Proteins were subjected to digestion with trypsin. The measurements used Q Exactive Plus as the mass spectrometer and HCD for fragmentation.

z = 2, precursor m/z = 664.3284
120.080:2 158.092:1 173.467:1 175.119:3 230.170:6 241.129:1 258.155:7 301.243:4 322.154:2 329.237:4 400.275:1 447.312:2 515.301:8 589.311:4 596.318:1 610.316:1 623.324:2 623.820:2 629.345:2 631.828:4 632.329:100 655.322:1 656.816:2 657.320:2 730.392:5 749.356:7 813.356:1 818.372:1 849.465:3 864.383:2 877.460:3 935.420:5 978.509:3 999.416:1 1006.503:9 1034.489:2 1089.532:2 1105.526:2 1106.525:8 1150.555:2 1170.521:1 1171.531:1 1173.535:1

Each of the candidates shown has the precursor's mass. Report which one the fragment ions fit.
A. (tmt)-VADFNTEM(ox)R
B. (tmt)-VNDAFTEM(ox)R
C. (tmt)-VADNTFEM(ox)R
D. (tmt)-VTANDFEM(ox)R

C

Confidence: 99%
Fragment matches:
175.119 → y1
322.154 → y2
813.356 → y6
999.416 → y8
329.237 → b1
400.275 → b2
515.301 → b3
629.345 → b4
730.392 → b5
877.460 → b6
1006.503 → b7
158.092 → y1-NH3
258.155 → y2-CH4SO
749.356 → y6-CH4SO
864.383 → y7-CH4SO
935.420 → y8-CH4SO
1089.532 → b8-CH4SO
301.243 → a1
849.465 → a6
978.509 → a7
632.329 → prec-CH4SO++
655.322 → prec-H2O++
120.080 → immonium F
230.170 → intact tag